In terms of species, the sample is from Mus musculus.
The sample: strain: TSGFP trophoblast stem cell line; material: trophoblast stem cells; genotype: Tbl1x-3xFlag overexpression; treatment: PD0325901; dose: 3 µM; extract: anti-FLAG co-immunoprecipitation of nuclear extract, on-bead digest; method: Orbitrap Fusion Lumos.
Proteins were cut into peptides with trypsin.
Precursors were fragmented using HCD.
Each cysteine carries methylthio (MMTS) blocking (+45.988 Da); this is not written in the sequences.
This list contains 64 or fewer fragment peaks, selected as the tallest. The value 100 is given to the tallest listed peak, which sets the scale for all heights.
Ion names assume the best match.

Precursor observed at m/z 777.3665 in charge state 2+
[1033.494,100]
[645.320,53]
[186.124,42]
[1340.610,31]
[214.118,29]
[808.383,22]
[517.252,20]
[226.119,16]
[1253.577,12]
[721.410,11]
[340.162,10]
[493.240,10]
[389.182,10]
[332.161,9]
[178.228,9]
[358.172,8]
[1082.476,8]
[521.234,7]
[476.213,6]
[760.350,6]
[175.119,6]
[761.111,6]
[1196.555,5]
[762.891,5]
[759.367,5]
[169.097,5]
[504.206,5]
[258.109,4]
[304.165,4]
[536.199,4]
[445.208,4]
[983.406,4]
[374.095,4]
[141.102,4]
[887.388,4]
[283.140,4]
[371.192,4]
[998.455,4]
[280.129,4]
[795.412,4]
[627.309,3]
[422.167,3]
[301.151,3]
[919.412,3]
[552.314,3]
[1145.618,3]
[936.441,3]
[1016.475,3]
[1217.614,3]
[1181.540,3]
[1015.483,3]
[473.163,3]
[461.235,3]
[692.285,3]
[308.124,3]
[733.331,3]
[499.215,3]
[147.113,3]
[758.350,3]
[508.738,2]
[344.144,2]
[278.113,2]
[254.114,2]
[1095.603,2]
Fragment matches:
- 147.113: y(1)
- 461.235: y(4)
- 645.320: y(6)
- 808.383: y(7)
- 936.441: y(8)
- 1033.494: y(9)
- 517.252: y(9)²⁺
- 1196.555: y(10)
- 1253.577: y(11)
- 1340.610: y(12)
- 214.118: b(2)
- 301.151: b(3)
- 358.172: b(4)
- 521.234: b(5)
- 627.309: y(6)-H2O
- 919.412: y(8)-NH3
- 1015.483: y(9)-H2O
- 1016.475: y(9)-NH3
- 508.738: y(9)-NH3²⁺
- 283.140: b(3)-H2O
- 340.162: b(4)-H2O
- 504.206: b(5)-NH3
- 186.124: a(2)
- 493.240: a(5)
- 226.119: int. PQ
- 258.109: int. QE
- 308.124: int. SGY
- 389.182: int. YPQ
- 476.213: int. QYPS
- 499.215: int. PSGQE
ID: NVSGYPQYPSGQEK
Confidence: 0.99
PTMs: none; Elemental formula: C68H100N18O24; Mass error: +1.7 ppm; Intensity explained: 75%; Bond coverage: 9 of 13; Taxon: Mus musculus; Residues the ladder does not order: N1-V2, P9-S10, G11-E13